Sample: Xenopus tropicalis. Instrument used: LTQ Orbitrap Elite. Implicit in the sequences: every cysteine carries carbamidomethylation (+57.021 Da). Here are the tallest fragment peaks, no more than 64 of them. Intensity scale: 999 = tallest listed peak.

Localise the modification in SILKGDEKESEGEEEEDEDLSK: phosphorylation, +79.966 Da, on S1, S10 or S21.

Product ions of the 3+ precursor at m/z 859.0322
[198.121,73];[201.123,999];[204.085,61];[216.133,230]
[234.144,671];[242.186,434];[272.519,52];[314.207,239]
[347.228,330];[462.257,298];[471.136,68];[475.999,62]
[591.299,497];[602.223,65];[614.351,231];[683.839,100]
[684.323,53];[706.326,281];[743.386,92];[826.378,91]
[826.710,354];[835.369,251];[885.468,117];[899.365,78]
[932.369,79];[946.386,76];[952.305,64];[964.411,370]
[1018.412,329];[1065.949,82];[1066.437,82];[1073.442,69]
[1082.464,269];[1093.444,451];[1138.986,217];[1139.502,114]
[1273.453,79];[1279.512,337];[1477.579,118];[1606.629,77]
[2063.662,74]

Site = S10; peptide = SILKGDEKES[Phospho]EGEEEEDEDLSK. b2 at 201.123, b3 at 314.207 and b6 at 614.351 can be matched with the modification on S10, but not with it on S1. It is S10, and not S21, that fits y2 at 234.144, y5 at 591.299 and y9 at 1093.444.

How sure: 99%
Assigned peaks: b2 (201.123), y2-H2O (216.133), y2 (234.144), int. LK (242.186), b3 (314.207), y3 (347.228), y4 (462.257), y5 (591.299), b6 (614.351), y6 (706.326), b7 (743.386), precursor-H3PO4+++ (826.378), y7 (835.369), y16-H3PO4++ (932.369), y8-H2O (946.386), y8 (964.411), y18-H3PO4++ (1018.412), b19-H3PO4++ (1065.949), b19-H3PO4++ isotope (1066.437), y19-H3PO4++ (1082.464), y9 (1093.444), y20-H3PO4++ (1138.986), y20-H3PO4++ isotope (1139.502), y11 (1279.512), y13-H3PO4 (1477.579), y14-H3PO4 (1606.629)